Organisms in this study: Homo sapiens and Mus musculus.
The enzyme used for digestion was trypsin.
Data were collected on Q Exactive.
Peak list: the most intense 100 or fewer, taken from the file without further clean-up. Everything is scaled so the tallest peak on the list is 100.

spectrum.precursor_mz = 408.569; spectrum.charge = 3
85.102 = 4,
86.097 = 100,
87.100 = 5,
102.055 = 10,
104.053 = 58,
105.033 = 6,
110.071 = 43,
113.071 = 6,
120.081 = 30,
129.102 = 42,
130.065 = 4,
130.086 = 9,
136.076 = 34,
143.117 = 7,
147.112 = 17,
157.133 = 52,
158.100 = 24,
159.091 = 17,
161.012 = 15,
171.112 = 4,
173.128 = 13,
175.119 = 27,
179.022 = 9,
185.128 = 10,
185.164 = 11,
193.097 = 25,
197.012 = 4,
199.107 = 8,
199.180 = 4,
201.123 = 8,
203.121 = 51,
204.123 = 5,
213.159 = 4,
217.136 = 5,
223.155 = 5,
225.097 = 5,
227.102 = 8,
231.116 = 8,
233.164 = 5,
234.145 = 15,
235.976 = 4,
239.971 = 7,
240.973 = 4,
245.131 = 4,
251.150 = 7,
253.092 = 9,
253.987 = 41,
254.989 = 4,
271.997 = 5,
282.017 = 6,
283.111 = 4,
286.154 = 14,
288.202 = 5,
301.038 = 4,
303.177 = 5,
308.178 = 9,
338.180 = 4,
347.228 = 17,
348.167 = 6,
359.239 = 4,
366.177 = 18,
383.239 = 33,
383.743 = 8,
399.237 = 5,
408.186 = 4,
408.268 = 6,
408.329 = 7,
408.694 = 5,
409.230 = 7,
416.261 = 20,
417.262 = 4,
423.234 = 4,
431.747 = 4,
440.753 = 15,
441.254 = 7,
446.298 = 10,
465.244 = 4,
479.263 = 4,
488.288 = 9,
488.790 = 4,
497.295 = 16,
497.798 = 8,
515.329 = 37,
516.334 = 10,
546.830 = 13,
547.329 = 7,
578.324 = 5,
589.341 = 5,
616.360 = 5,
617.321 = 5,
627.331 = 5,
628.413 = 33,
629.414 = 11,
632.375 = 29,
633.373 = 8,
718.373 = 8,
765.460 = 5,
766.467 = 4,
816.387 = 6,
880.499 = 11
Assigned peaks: 175.119 -> y1; 303.177 -> y2; 416.261 -> y3; 515.329 -> y4; 628.413 -> y5; 383.239 -> y6++; 880.499 -> y7; 440.753 -> y7++; 497.295 -> y8++; 546.830 -> y9++; 231.116 -> b2; 286.154 -> y2-NH3; 399.237 -> y3-NH3; 431.747 -> y7-H2O++; 488.288 -> y8-H2O++; 203.121 -> a2; 185.164 -> int(VL-CO); 213.159 -> int(VL); 223.155 -> int(HL-CO); 225.097 -> int(DH-CO); 251.150 -> int(HL); 253.092 -> int(DH); 366.177 -> int(LDH); 465.244 -> int(VLDH); 479.263 -> int(LDHL); 86.097 -> Imm-L/I; 104.053 -> Imm-M; 110.071 -> Imm-H; 87.100 -> Imm-L/I isotope; 204.123 -> a2 isotope; 383.743 -> y6++ isotope; 417.262 -> y3 isotope; 441.254 -> y7++ isotope; 488.790 -> y8-H2O++ isotope; 497.798 -> y8++ isotope; 516.334 -> y4 isotope; 547.329 -> y9++ isotope; 629.414 -> y5 isotope
Likeliest peptide: MVLDHLVIQR
Certainty: 0.99
Modifications: none | Elemental formula: C54H94N16O14S | Bond coverage: 9 of 9 | Order taken from the database: none